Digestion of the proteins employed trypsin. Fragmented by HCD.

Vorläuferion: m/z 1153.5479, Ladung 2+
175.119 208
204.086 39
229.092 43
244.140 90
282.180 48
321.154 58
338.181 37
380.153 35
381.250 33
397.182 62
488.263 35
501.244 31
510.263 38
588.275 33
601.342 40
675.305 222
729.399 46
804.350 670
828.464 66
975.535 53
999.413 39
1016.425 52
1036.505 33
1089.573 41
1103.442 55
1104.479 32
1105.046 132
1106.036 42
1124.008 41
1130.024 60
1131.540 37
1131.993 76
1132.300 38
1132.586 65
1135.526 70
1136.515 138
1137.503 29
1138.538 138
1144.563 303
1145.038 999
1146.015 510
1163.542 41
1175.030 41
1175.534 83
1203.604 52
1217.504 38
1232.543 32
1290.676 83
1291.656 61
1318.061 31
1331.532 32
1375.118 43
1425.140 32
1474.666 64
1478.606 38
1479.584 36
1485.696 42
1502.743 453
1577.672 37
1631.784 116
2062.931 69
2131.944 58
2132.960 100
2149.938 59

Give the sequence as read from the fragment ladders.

Neutral precursor mass: 2305.081 Da, from m/z 1153.5479 at charge 2+.

For the y series, read from the C-terminus and start from water plus a proton (19.018):
y1 175.119: +156.101 = R
y2 338.181: +163.062 = Y
y3 501.244: +163.063 = Y
y4 588.275: +87.031 = S
y5 675.305: +87.030 = S
y6 804.350: +129.045 = E
y8 1016.425: +212.075 = perhaps D + P (order unknown)
y9 1103.442: +87.017 = S
y10 1217.504: +114.062 = N
y11 1331.532: +114.028 = N
y12 1478.606: +147.074 = F
y13 1577.672: +99.066 = V
y ion 2062.931: +485.259 = residues not identified by this step
From the last y ion up to MH+: 243.16 = residues not identified by this step

b ladder from the N-terminus, baseline proton = 1.007:
b2 244.140: +243.133 = perhaps D + K, or R + S (order unknown)
b4 488.263: +244.123 = perhaps F + P, or L/I + M (order unknown)
b5 601.342: +113.079 = L/I
b6 729.399: +128.057 = Q
b7 828.464: +99.065 = V
b8 975.535: +147.071 = F
b9 1089.573: +114.038 = N
b10 1203.604: +114.031 = N
b ion 2131.944: +928.340 = residues not identified by this step
Last b -> MH+ - H2O (whole peptide): 156.13 = R

Putting the steps together: [243.133][244.123]LQVFNNS[212.075]ESSYYR. This is not a full sequence. Mass does not tell L from I, so L stands for either.

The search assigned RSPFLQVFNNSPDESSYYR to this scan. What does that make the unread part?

RS accounts for the 243.133 gap (calc. 243.133).
PF accounts for the 244.123 gap (calc. 244.121).
PD accounts for the 212.075 gap (calc. 212.080).
The whole peptide comes to 2305.076 Da, against 2305.081 measured.

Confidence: very strong, 99%
Fragment matches:
| m/z | ion |
|---|---|
| 175.119 | y1 |
| 229.092 | internal NN |
| 244.140 | b2 |
| 321.154 | y2-17 |
| 338.181 | y2 |
| 488.263 | b4 |
| 501.244 | y3 |
| 588.275 | y4 |
| 601.342 | b5 |
| 675.305 | y5 |
| 729.399 | b6 |
| 804.350 | y6 |
| 828.464 | b7 |
| 975.535 | b8 |
| 999.413 | y8-17 |
| 1016.425 | y8 |
| 1089.573 | b9 |
| 1103.442 | y9 |
| 1145.038 | precursor-17^2 |
| 1203.604 | b10 |
| 1217.504 | y10 |
| 1290.676 | b11 |
| 1331.532 | y11 |
| 1478.606 | y12 |
| 1485.696 | b13-17 |
| 1502.743 | b13 |
| 1577.672 | y13 |
| 1631.784 | b14 |
| 2062.931 | y17 |
| 2131.944 | b18 |
| 2132.960 | y18-17 |
| 2149.938 | y18 |